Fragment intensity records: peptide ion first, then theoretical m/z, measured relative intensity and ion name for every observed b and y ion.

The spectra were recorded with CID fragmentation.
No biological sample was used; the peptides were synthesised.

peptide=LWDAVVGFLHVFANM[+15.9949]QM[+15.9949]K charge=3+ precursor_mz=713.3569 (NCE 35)
285.125	1	y4++
294.148	1	y2
300.171	10	b2
342.146	1	y5++
377.665	1	y6++
415.198	6	b3
422.207	2	y3
451.199	1	y7++
486.235	5	b4
500.733	3	y8++
569.242	6	y4
569.263	6	y9++
569.806	6	b10++
585.303	11	b5
619.340	9	b11++
625.805	16	y10++
683.285	6	y5
692.874	6	b12++
699.339	8	y11++
727.850	29	y12++
741.393	3	b7
754.322	3	y6
777.384	33	y13++
785.414	10	b14++
826.918	21	y14++
862.437	18	y15++
888.461	6	b8
901.391	4	y7
919.950	100	y16++
996.479	5	b17++
1000.459	2	y8
1001.545	2	b9
1012.990	9	y17++
1137.518	1	y9
1138.604	1	b10
1237.673	1	b11
1250.602	1	y10
1384.741	1	b12
1454.692	1	y12
1455.778	1	b13
1652.829	1	y14

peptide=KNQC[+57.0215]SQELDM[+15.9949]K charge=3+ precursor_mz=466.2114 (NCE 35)
147.113	4	y1
186.106	2	b3++
205.091	1	y3++
243.145	6	b2
261.633	9	y4++
266.121	6	b4++
294.148	16	y2
309.637	14	b5++
326.155	7	y5++
371.204	13	b3
373.666	49	b6++
390.184	5	y6++
409.175	53	y3
433.700	42	y7++
438.187	100	b7++
494.729	26	b8++
513.715	23	y8++
522.259	89	y4
531.234	22	b4
552.243	14	b9++
618.266	19	b5
625.761	13	b10++
634.766	14	y10++
651.302	88	y5
746.325	10	b6
779.360	13	y6
866.392	2	y7
875.368	5	b7
988.452	1	b8

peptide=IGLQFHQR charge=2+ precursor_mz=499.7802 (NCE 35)
171.113	4	b2
175.119	8	y1
284.197	10	b3
294.156	1	y4++
303.178	41	y2
358.185	11	y5++
412.255	11	b4
414.727	62	y6++
440.236	57	y3
443.238	100	y7++
559.324	8	b5
587.305	75	y4
696.383	30	b6
715.363	46	y5
824.441	14	b7
828.448	6	y6
885.469	9	y7

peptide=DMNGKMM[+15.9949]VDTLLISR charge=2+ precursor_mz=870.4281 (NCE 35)
262.151	10	y2
361.118	4	b3
375.235	21	y3
409.243	5	y7++
418.139	10	b4
458.777	3	y8++
462.193	4	b8++
488.319	68	y4
519.706	3	b9++
532.294	4	y9++
546.234	13	b5
570.230	5	b10++
597.815	5	y10++
601.403	20	y5
626.772	8	b11++
661.862	17	y11++
677.275	8	b6
683.314	6	b12++
690.373	30	y12++
702.451	85	y6
747.394	42	y13++
783.372	12	b14++
812.915	100	y14++
817.478	98	y7
824.310	43	b7
916.546	40	y8
923.378	20	b8
1038.405	43	b9
1063.582	5	y9
1139.453	7	b10
1194.622	75	y10
1252.537	13	b11
1322.717	4	y11
1365.621	14	b12
1379.739	7	y12
1478.705	14	b13
1493.781	3	y13
1565.737	11	b14

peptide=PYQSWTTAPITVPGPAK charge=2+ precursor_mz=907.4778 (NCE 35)
261.123	1	b2
315.203	2	y3
372.224	2	y4
389.182	7	b3
440.269	1	y9++
469.277	20	y5
476.214	2	b4
526.311	1	y11++
568.345	2	y6
662.293	8	b5
669.393	4	y7
713.390	1	y14++
763.341	4	b6
777.420	3	y15++
782.477	5	y8
858.951	2	y16++
864.389	5	b7
879.530	100	y9
935.426	5	b8
950.567	9	y10
1051.615	11	y11
1145.563	1	b10
1152.662	22	y12
1246.610	1	b11
1338.742	4	y13
1345.679	8	b12
1425.774	7	y14
1442.731	1	b13
1499.753	1	b14
1553.832	1	y15
1596.806	1	b15
1667.843	1	b16

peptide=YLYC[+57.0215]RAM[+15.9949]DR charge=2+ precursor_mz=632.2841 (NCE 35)
254.613	1	y4++
277.155	1	b2
290.146	1	y2
332.663	1	y5++
412.679	1	y6++
437.181	1	y3
440.218	1	b3
487.715	1	b7++
494.210	1	y7++
508.218	1	y4
545.228	1	b8++
550.752	1	y8++
600.249	100	b4
664.320	1	y5
756.350	1	b5
824.350	1	y6
827.387	1	b6
974.422	1	b7
987.414	1	y7
1089.449	4	b8
1100.498	1	y8

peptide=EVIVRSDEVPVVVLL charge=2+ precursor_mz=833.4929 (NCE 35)
245.186	1	y2
342.202	1	b3
344.254	3	y3
441.271	1	b4
443.323	2	y4
514.275	1	b9++
542.391	1	y5
562.801	2	b10++
597.372	2	b5
612.335	8	b11++
613.361	1	y11++
639.444	30	y6
661.869	58	b12++
684.404	1	b6
711.404	100	b13++
738.512	3	y7
767.946	62	b14++
799.431	1	b7
867.555	1	y8
928.473	4	b8
982.582	1	y9
1027.542	49	b9
1069.614	1	y10
1124.595	1	b10
1223.663	7	b11
1225.715	1	y11
1322.731	12	b12
1324.783	1	y12
1421.800	5	b13
1437.868	1	y13
1534.884	1	b14
1536.936	1	y14

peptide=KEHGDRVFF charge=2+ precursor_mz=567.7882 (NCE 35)
166.086	2	y1
258.145	8	b2
284.130	1	b5++
313.155	8	y2
342.179	2	y5++
362.180	2	b6++
395.204	8	b3
411.714	10	b7++
412.223	10	y3
439.219	100	y7++
452.225	2	b4
485.249	44	b8++
503.741	17	y8++
567.252	1	b5
568.324	1	y4
683.351	5	y5
723.353	3	b6
740.373	37	y6
822.422	5	b7
877.432	42	y7
969.490	2	b8
1006.474	15	y8

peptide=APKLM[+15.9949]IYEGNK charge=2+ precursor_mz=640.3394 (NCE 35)
261.156	7	y2
279.159	3	b5++
297.192	9	b3
318.177	11	y3
362.187	13	y6++
410.276	19	b4
417.233	5	b7++
435.705	3	y7++
447.220	14	y4
492.247	12	y8++
510.265	14	b9++
556.294	100	y9++
557.312	14	b5
567.287	14	b10++
604.821	44	y10++
610.283	56	y5
670.396	12	b6
723.367	15	y6
833.459	14	b7
870.403	16	y7
962.502	21	b8
983.487	28	y8
1019.523	12	b9
1111.582	4	y9
1133.566	13	b10
1208.634	1	y10

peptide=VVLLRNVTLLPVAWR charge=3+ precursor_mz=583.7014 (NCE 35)
175.119	1	y1
199.144	1	b2
266.156	1	y4++
312.228	1	b3
314.682	23	y5++
361.198	1	y2
371.224	6	y6++
397.766	2	b7++
425.312	1	b4
427.766	1	y7++
432.235	5	y3
448.290	4	b8++
478.290	1	y8++
504.832	32	b9++
527.824	1	y9++
531.304	3	y4
561.374	100	b10++
581.413	1	b5
609.900	1	b11++
628.357	91	y5
659.434	1	b12++
662.896	1	y11++
694.953	1	b13++
695.456	2	b6
719.438	2	y12++
741.441	7	y6
775.980	14	y13++
787.993	1	b14++
794.525	1	b7
825.514	1	y14++
854.525	3	y7
895.572	2	b8
955.572	2	y8
1008.656	11	b9
1121.740	7	b10

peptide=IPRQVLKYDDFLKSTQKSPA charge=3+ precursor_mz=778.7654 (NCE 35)
248.156	1	b4++
265.650	1	y5++
274.140	5	y3
316.174	1	y6++
354.232	2	b6++
367.245	1	b3
402.235	3	y4
418.279	3	b7++
423.738	1	y8++
480.280	1	y9++
495.304	1	b4
530.293	3	y5
553.814	6	y10++
557.324	4	b9++
594.372	7	b5
611.327	12	y11++
614.838	10	b10++
631.341	4	y6
688.372	19	b11++
707.456	17	b6
718.373	11	y7
744.914	27	b12++
750.372	12	y13++
808.962	21	b13++
814.420	6	y14++
835.551	11	b7
846.468	12	y8
852.478	10	b14++
870.962	2	y15++
903.001	6	b15++
920.496	6	y16++
959.552	3	y9
967.031	34	b16++
984.525	6	y17++
998.615	8	b8
1031.078	100	b17++
1062.576	2	y18++
1074.594	76	b18++
1106.620	4	y10
1113.641	12	b9
1221.647	2	y11
1228.668	10	b10
1336.674	2	y12
1375.737	1	b11
1488.821	2	b12
1499.738	1	y13
1616.916	1	b13
1703.948	1	b14
1804.996	1	b15
1933.054	1	b16

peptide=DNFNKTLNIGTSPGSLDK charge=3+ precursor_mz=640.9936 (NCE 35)
188.116	1	y3++
230.077	12	b2
260.142	5	y5++
262.140	4	y2
308.669	2	y6++
310.145	1	b5++
352.185	1	y7++
375.224	3	y3
377.146	6	b3
402.709	3	y8++
417.211	4	b7++
431.219	3	y9++
462.256	3	y4
474.233	25	b8++
487.761	7	y10++
491.188	5	b4
519.277	5	y5
530.775	100	b9++
544.783	18	y11++
559.285	24	b10++
601.325	22	y12++
609.809	23	b11++
616.330	61	y6
619.283	19	b5
651.849	1	y13++
653.325	13	b12++
703.362	29	y7
715.896	3	y14++
720.331	8	b6
730.362	1	b14++
772.918	18	y15++
773.878	7	b15++
804.410	28	y8
830.420	5	b16++
833.415	21	b7
846.452	27	y16++
861.431	95	y9
903.473	1	y17++
947.458	38	b8
974.515	5	y10
1060.542	12	b9
1088.558	3	y11
1117.564	3	b10
1201.642	1	y12
1218.611	1	b11
1305.643	1	b12